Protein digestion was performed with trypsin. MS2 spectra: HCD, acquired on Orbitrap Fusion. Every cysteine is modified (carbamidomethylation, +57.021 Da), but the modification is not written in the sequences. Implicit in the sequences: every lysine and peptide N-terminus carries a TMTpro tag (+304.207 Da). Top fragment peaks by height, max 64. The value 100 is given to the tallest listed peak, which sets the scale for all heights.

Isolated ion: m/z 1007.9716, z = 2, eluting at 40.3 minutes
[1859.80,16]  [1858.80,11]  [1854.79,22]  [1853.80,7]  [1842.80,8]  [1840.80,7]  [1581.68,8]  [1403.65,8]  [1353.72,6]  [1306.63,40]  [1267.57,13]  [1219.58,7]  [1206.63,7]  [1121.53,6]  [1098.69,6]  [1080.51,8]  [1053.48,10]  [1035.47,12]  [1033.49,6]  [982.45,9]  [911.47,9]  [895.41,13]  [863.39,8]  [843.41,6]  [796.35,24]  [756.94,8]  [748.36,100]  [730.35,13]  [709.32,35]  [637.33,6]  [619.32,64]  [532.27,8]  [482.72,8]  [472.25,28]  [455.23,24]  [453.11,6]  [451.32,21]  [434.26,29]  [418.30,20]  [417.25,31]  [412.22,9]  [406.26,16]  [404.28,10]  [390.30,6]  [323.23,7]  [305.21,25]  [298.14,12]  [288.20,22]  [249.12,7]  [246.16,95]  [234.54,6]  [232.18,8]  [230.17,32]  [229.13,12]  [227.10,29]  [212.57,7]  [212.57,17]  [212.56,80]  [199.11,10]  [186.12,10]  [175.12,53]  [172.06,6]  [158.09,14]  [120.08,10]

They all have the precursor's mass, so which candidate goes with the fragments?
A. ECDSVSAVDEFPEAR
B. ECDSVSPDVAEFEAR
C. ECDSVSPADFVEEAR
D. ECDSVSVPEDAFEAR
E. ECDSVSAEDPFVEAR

Final answer: A, ECDSVSAVDEFPEAR.

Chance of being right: 0.99
Peaks accounted for: 120.08 (immonium F), 158.09 (y1-NH3+), 175.12 (y1+), 199.11 (internal PE-CO), 227.10 (internal PE), 229.13 (y2-NH3+), 246.16 (y2+), 298.14 (internal PEA), 305.21 (cleaved tag), 406.26 (a1+), 434.26 (b1+), 455.23 (y4-NH3+), 472.25 (y4+), 619.32 (y5+), 709.32 (b3+), 730.35 (y6-H2O+), 748.36 (y6+), 796.35 (b4+), 863.39 (y7+), 895.41 (b5+), 982.45 (b6+), 1033.49 (y9+), 1035.47 (b7-H2O+), 1053.48 (b7+), 1267.57 (b9+), 1306.63 (y12+), 1403.65 (y13-H2O+), 1581.68 (y14+)